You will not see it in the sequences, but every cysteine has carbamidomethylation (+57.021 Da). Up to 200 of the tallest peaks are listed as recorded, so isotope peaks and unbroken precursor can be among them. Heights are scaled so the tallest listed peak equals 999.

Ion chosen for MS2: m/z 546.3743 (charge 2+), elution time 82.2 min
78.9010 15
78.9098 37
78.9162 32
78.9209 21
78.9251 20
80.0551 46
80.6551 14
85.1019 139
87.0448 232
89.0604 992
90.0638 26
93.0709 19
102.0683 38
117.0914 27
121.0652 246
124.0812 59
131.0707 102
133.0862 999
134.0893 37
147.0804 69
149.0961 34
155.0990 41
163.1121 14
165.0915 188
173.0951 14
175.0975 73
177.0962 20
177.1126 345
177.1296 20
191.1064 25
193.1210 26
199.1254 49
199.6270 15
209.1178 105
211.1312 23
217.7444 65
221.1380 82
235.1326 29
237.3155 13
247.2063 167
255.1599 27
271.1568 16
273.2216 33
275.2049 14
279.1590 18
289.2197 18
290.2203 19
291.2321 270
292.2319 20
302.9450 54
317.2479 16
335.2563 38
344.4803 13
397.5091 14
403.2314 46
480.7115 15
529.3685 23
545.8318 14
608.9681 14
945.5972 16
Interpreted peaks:
| m/z | ion |
|---|---|
| 275.2049 | y2 |
Leading candidate: RPLPKKPKK [0.60]; else something unlisted [0.40]

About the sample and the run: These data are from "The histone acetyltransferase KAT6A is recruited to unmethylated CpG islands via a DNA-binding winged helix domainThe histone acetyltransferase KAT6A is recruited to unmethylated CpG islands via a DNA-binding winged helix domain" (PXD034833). In terms of species, the sample is from Homo sapiens. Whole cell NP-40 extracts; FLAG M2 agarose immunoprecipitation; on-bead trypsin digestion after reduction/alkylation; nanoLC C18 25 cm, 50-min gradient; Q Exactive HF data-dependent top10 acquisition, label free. Experimental condition: strain: HEK293; material: cells; extract: FLAG immunoprecipitation. Peptides were produced with trypsin as the protease. Instrument = Q Exactive HF; fragmentation = HCD.